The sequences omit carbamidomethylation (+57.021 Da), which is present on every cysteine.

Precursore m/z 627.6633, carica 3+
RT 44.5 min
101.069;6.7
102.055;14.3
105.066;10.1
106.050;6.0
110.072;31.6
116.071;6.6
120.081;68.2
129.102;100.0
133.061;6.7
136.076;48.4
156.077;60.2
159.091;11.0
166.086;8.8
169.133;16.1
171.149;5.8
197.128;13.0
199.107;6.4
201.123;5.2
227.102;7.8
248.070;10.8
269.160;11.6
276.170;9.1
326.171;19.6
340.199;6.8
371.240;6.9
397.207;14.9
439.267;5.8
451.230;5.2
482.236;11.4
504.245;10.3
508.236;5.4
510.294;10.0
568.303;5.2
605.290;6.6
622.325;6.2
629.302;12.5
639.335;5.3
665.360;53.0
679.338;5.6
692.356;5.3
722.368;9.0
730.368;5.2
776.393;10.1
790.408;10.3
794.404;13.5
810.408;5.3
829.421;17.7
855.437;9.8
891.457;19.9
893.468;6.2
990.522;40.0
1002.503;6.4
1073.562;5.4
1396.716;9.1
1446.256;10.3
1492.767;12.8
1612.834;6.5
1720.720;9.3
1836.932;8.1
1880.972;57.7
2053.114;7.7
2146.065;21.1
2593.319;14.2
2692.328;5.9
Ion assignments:
156.077: y1 +H
269.160: y2 +I
340.199: y3 +A
439.267: y4 +V
568.303: y5 +E
665.360: y6 +P
794.404: y7 +E
893.468: y8 +V
990.522: y9 +P
1492.767: y14
504.245: b4
605.290: b5 +T
790.408: b7 +GK
891.457: b8 +T
1612.834: b15
776.393: y7-H2O
1073.562: y10-H2O
1880.972: parent
326.171: internal PVE
397.207: internal PEVA
510.294: internal PEVAI
102.055: Imm-E
110.072: Imm-H
120.081: Imm-F
Likeliest peptide: [+42.0106]-AFKDTGKTPVEPEVAIH
Posterior probability: 0.99
Alternatives: none found
Molecular formula: C85H133N21O27 | From protein: Small ribosomal subunit protein uS10 (Rps20, P60867) | Neutral mass: 1879.968 Da

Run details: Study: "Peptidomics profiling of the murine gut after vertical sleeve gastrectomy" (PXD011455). Species: Mus musculus. Recorded for this sample: extract: 80% acetonitrile supernatant, HLB solid phase extraction, reduced and alkylated peptides. Prep note: protease digestion skipped. Instrument = Q Exactive.